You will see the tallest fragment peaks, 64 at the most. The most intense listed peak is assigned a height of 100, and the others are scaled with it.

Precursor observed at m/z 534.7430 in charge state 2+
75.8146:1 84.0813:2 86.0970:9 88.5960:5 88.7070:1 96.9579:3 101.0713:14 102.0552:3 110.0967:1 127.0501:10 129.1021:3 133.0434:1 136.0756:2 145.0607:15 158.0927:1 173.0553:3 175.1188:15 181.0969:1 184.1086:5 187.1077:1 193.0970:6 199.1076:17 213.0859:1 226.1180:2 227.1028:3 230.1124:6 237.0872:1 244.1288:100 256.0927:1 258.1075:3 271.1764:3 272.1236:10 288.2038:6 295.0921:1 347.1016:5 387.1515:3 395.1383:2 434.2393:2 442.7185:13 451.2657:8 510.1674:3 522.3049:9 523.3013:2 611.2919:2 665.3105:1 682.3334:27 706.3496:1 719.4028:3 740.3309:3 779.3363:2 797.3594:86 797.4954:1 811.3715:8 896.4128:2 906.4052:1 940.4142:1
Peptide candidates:
1) [+57.0215]-DVDC[+57.0215]AYLR (0.75)
2) D[+57.0215]VDC[+57.0215]AYLR (0.15)
Localization is not certain.
Measured neutral mass: 1067.471 Da
Interpreted peaks (top candidate): imm(L/I) = 86.0970; imm(C(cam)) = 133.0434; imm(Y) = 136.0756; a_1 = 145.0607; y_1-17 = 158.0927; b_1 = 173.0553; y_1 = 175.1188; a_2 = 244.1288; y_2-17 = 271.1764; b_2 = 272.1236; y_2 = 288.2038; DC[+57.0215]A internal = 347.1016; b_3 = 387.1515; C[+57.0215]AY internal = 395.1383; y_3-17 = 434.2393; y_3 = 451.2657; DC[+57.0215]AY internal = 510.1674; y_4 = 522.3049; y_5-17 = 665.3105; y_5 = 682.3334; y_6 = 797.3594

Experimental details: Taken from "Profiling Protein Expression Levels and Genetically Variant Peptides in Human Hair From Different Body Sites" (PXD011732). Organism(s): Homo sapiens. Peptides were generated by digestion with trypsin. Fragment spectra were generated by HCD and measured on Q Exactive.